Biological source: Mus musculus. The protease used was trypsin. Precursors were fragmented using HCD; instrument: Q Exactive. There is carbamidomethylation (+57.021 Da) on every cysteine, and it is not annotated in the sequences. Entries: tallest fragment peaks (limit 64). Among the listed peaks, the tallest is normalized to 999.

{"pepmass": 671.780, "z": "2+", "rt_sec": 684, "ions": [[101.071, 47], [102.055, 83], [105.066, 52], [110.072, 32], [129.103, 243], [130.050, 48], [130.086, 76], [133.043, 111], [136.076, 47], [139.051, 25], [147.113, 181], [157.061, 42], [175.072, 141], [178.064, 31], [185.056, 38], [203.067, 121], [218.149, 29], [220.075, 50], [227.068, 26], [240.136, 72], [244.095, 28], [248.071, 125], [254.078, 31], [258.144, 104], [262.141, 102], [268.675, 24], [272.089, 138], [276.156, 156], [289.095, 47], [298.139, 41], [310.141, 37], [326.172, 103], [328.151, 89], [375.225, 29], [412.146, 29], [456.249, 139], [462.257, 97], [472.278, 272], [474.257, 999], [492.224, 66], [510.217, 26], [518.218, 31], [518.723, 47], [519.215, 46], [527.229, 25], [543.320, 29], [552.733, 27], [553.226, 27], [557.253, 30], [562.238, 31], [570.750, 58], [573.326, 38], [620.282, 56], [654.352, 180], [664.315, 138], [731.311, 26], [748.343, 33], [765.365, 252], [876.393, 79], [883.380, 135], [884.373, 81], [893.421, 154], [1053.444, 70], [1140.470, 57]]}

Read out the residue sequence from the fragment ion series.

The precursor m/z of 671.780 at charge 2+ translates to a neutral mass of 1341.545 Da.

From a start of water plus a proton (19.018), the y ions read from the C-terminal end:
y1 147.113: +128.095 = K
y2 276.156: +129.043 = E
y3 375.225: +99.069 = V
y4 462.257: +87.032 = S
y6 664.315: +202.058 = possibly A + M, or D + S (order not shown)
y7 765.365: +101.050 = T
y8 893.421: +128.056 = Q
y9 1053.444: +160.023 = C(+57.02)
y10 1140.470: +87.026 = S
From the last y ion to the whole peptide (MH+): 202.08 = possibly A + M, or T + T (order not shown)

These steps get as far as [202.08 Da]SCQT[202.058 Da]SVEK, leaving the gaps open.

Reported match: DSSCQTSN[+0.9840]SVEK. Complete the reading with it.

DS accounts for the 202.08 gap (calc. 202.059).
SN[+0.9840] accounts for the 202.058 gap (calc. 202.059).
The peptide's calculated mass is 1341.535 Da.

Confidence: confident, 98%
Explained peaks: 101.07 (imm Q) | 102.06 (imm E) | 129.10 (y1-18) | 130.09 (y1-17) | 133.04 (imm C(cam)) | 147.11 (y1) | 175.07 (a2) | 185.06 (b2-18) | 203.07 (b2) | 258.14 (y2-18) | 272.09 (b3-18) | 276.16 (y2) | 375.23 (y3) | 462.26 (y4) | 518.22 (y9-18(2+)) | 518.72 (y9-17(2+)) | 527.23 (y9(2+)) | 562.24 (y10-17(2+)) | 570.75 (y10(2+)) | 664.32 (y6) | 748.34 (y7-17) | 765.37 (y7) | 876.39 (y8-17) | 893.42 (y8) | 1053.44 (y9) | 1140.47 (y10)